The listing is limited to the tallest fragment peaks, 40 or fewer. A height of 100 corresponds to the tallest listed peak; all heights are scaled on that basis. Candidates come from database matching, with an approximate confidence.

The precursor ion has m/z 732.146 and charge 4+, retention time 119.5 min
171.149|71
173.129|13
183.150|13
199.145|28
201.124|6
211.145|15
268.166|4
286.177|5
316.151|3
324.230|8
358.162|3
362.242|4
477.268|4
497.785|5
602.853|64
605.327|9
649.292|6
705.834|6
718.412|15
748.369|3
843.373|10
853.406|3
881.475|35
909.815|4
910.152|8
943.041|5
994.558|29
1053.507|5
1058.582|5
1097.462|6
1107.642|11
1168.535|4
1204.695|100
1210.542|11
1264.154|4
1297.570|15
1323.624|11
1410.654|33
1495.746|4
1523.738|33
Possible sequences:
1. VVSLDENFHPLN(+0.98)ELIPLLYIQDSKK | 0.80
2. VVSLDEN(+0.98)FHPLNELIPLLYIQDSKK | 0.10
These differ only in where the modification sits.
Peak identities under the best match:
1204.695  y10
171.149  a2
602.853  y10++
881.475  y7
994.558  y8
199.145  b2
211.145  int(PL)
718.412  y6
173.129  int(SL-CO)
183.150  int(PL-CO)
1107.642  y9
605.327  y5
910.152  y23+++ 13C
324.230  int(LIP)
201.124  int(SL)
286.177  b3
943.041  y16++
497.785  y8++
362.242  y3
1264.154  y21++
268.166  b3-H2O
909.815  y23+++
477.268  y4
358.162  int(LDE)
316.151  int(SLD)

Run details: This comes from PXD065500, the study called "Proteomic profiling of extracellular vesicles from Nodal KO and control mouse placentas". The analysed material came from Mus musculus. Sample conditions: material: placental extracellular vesicles; time: embryonic day 10.5; extract: size exclusion chromatography EVs, gel band. Proteins were proteolysed with trypsin. Instrument | Orbitrap Fusion.